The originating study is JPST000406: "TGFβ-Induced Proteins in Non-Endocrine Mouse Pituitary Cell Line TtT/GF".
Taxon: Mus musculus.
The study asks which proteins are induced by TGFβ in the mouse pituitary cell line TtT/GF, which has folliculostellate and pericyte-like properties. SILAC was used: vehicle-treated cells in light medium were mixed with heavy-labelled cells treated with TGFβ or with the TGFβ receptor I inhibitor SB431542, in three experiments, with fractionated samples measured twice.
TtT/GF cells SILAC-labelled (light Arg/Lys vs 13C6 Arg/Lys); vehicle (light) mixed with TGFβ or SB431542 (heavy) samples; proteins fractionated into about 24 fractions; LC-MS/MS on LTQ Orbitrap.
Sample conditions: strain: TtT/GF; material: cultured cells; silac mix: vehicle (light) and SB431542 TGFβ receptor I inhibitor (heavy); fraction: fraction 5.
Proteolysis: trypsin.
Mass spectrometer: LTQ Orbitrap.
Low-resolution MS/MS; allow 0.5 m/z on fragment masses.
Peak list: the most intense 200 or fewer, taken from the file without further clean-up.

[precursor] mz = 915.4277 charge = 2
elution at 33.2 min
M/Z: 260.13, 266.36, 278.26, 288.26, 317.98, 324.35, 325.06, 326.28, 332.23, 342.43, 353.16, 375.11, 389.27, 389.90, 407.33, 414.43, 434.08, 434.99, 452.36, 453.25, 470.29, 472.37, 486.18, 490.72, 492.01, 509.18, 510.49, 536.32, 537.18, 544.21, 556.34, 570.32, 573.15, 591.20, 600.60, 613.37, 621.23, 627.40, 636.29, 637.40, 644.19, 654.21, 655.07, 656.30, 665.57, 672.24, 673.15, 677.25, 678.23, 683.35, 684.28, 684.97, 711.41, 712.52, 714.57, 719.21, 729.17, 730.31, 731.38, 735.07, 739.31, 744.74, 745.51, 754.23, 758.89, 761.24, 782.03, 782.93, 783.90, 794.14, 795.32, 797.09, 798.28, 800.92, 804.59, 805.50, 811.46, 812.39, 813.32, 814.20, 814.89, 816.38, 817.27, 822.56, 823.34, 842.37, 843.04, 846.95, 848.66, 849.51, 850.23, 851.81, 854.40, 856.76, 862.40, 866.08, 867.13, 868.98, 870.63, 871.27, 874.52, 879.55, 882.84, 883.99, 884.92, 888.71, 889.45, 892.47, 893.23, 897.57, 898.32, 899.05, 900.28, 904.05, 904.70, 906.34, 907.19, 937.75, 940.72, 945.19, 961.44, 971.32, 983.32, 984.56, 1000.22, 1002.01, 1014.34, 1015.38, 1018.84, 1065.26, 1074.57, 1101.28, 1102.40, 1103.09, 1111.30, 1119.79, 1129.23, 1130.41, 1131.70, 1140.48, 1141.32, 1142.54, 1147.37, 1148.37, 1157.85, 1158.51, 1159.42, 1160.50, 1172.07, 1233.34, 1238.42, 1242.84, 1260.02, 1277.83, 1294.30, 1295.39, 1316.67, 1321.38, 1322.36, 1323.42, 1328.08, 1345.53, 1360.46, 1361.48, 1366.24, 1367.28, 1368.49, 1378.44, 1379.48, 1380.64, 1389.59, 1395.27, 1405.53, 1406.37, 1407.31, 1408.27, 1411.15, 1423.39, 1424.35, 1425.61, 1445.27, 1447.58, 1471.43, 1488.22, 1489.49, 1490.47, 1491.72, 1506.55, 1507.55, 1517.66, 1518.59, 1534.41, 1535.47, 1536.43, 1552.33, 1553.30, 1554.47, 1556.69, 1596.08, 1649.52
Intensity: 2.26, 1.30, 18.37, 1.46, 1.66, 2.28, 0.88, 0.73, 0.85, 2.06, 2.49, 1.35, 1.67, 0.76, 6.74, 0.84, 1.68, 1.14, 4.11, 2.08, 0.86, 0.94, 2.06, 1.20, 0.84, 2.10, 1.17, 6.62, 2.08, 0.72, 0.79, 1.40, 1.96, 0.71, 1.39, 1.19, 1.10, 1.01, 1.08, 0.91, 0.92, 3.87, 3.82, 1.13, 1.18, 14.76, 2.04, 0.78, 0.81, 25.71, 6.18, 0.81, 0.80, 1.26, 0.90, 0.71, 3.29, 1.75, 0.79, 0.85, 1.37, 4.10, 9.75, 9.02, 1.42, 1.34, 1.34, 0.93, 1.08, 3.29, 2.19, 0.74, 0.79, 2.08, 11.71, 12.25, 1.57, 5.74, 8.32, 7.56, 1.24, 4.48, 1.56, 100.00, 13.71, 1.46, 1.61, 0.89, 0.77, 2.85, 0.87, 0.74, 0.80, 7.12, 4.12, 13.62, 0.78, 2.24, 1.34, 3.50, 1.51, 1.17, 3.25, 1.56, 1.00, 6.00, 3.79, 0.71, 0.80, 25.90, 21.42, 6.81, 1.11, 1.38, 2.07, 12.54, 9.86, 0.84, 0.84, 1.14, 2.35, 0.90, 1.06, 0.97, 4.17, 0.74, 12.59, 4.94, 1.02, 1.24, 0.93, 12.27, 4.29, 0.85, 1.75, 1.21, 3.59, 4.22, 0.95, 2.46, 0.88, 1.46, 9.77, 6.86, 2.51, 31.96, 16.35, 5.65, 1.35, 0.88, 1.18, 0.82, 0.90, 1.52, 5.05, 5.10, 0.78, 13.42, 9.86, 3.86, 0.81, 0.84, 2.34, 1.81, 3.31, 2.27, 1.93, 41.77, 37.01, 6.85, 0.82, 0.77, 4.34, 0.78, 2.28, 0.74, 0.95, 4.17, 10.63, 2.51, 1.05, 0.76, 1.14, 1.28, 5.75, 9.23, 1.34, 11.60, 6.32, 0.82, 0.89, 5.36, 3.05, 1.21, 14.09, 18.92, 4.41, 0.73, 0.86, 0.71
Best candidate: VSHQGYGSTTEFEEPR[Label:13C(6)]
Chance of being right: 0.99
Other candidates: none
Formula: C72[13C]6H114N22O29 | Mass error: +4.6 ppm | Bond coverage: 13 of 15 | Source protein: Alpha-2-macroglobulin receptor-associated protein (Lrpap1, P55302) | Protein's organism: Mus musculus | Residues whose order the peaks leave open: P15-R16
Assignments:
m/z 260.13: y2-H2O+
m/z 278.26: y2+
m/z 509.18: b5+
m/z 536.32: y4+
m/z 537.18: y4+ M+1
m/z 654.21: b6-H2O+
m/z 672.24: b6+
m/z 673.15: b6+ M+1
m/z 683.35: y5+
m/z 684.28: y5+ M+1
m/z 729.17: b7+
m/z 730.31: b7+ M+1
m/z 754.23: y13++
m/z 812.39: y6+
m/z 813.32: y14-H2O++
m/z 816.38: b8+
m/z 817.27: b8+ M+1
m/z 822.56: y14++
m/z 866.08: y15++
m/z 906.34: precursor-H2O++
m/z 1000.22: b10-H2O+
m/z 1014.34: y8+
m/z 1015.38: y8+ M+1
m/z 1101.28: y9+
m/z 1102.40: y9+ M+1
m/z 1129.23: b11-H2O+
m/z 1130.41: b11-NH3+
m/z 1140.48: y10-H2O+
m/z 1141.32: y10-H2O+ M+1
m/z 1147.37: b11+
m/z 1148.37: b11+ M+1
m/z 1158.51: y10+
m/z 1159.42: y10+ M+1
m/z 1294.30: b12+
m/z 1295.39: b12+ M+1
m/z 1321.38: y11+
m/z 1322.36: y11+ M+1
m/z 1360.46: y12-H2O+
m/z 1361.48: y12-H2O+ M+1
m/z 1378.44: y12+
m/z 1379.48: y12+ M+1
m/z 1405.53: b13-H2O+
m/z 1406.37: b13-H2O+ M+1
m/z 1423.39: b13+
m/z 1489.49: y13-NH3+
m/z 1506.55: y13+
m/z 1507.55: y13+ M+1
m/z 1534.41: b14-H2O+
m/z 1552.33: b14+